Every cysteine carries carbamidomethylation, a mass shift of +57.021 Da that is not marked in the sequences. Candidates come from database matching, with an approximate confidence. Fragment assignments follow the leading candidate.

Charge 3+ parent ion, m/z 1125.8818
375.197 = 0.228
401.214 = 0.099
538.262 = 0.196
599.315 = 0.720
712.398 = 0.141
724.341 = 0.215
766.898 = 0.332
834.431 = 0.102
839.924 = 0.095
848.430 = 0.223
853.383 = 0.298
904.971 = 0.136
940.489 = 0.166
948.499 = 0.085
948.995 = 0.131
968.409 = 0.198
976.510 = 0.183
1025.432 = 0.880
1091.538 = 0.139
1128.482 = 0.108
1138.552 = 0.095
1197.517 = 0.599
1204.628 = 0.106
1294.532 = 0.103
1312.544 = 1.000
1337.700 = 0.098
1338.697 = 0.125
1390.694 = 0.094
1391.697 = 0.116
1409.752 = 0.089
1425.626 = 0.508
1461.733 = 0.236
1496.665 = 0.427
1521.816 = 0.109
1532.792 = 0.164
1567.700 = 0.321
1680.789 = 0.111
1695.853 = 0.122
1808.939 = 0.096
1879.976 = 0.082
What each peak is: y3 = 375.197 | y4 = 538.262 | y5 = 724.341 | y6 = 853.383 | y7 = 968.409 | y8 = 1025.432 | y10 = 1197.517 | y11 = 1312.544 | y12 = 1425.626 | y13 = 1496.665 | y14 = 1567.700 | y15 = 1680.789 | b15 = 1532.792 | b15++ = 766.898 | b16 = 1695.853 | b16++ = 848.430 | b17 = 1808.939 | b17++ = 904.971 | b18 = 1879.976 | b18++ = 940.489 | b24++ = 1204.628 | y11-H2O = 1294.532 | b16-NH3++ = 839.924
Likeliest peptide: GAGVLQNPIMHLTEAYLAALDATGDEWYAER
Est. probability: 0.90
Lower-ranked matches: none close
PTMs: none
Formula: C150H227N39O48S
Precursor error: -0.2 ppm
Bond coverage: 13 of 30
Taxon: Cupriavidus necator
Observed mass: 3374.624 Da
Order not shown by the fragments: G1-A15, A22-T23, A29-R31

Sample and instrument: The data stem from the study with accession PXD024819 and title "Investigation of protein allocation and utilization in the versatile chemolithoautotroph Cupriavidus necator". Organism of origin: Cupriavidus necator H16. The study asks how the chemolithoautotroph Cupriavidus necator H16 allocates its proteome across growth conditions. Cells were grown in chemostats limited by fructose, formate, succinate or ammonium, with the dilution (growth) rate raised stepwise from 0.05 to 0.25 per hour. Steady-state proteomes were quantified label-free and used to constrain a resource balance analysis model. Conditions of this sample: strain: H16 (DSM 428); genome: GCA_000009285.2; material: whole cells; setting: chemostat steady state; medium: minimal medium, ammonium limitation (fructose carbon source); dilution rate: 0.25 per hour. The digesting enzyme was trypsin. The mass spectrometer used was Q Exactive HF, with HCD as the fragmentation method.